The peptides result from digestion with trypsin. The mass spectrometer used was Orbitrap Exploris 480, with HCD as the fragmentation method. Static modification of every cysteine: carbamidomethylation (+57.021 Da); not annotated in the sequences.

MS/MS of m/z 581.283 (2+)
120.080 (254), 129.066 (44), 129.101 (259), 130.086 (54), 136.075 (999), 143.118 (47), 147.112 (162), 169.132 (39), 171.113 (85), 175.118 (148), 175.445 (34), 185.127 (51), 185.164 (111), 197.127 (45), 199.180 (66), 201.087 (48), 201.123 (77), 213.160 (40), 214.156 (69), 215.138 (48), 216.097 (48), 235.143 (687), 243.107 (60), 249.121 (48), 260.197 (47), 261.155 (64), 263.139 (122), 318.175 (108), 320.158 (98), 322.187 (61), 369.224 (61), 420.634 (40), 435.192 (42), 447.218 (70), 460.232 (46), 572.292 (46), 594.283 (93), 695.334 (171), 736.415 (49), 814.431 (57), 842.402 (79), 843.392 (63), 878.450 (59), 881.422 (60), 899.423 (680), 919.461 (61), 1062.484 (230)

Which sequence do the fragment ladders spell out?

The precursor's neutral mass is 1160.551 Da, given m/z 581.283 and charge 2+.

Reading the y ions from the C-terminus, with water plus a proton (19.018) as the start:
y1 147.112: +128.094 = K
y2 261.155: +114.043 = N
y3 318.175: +57.020 = G
y4 447.218: +129.043 = E
y5 594.283: +147.065 = F
y6 695.334: +101.051 = T
y7 842.402: +147.068 = F
y8 899.423: +57.021 = G
y9 1062.484: +163.061 = Y
Whole peptide (MH+) minus the last y ion: 99.07 = V

From a start of one proton (1.007), the b ions read from the N-terminal end:
b2 263.139: +262.132 = tentatively V + Y, order unknown
b3 320.158: +57.019 = G

The match is VYGFTFEGNK (calculated mass 1160.550 Da).

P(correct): 0.99
Assignments:
  136.075 immonium Y
  235.143 a2
  899.423 y8
  129.101 y1-H2O
  120.080 immonium F
  1062.484 y9
  695.334 y6
  147.112 y1
  263.139 b2
  318.175 y3
  320.158 b3
  594.283 y5
  842.402 y7
  447.218 y4
  261.155 y2
  881.422 y8-H2O
  130.086 y1-NH3
  249.121 internal-FT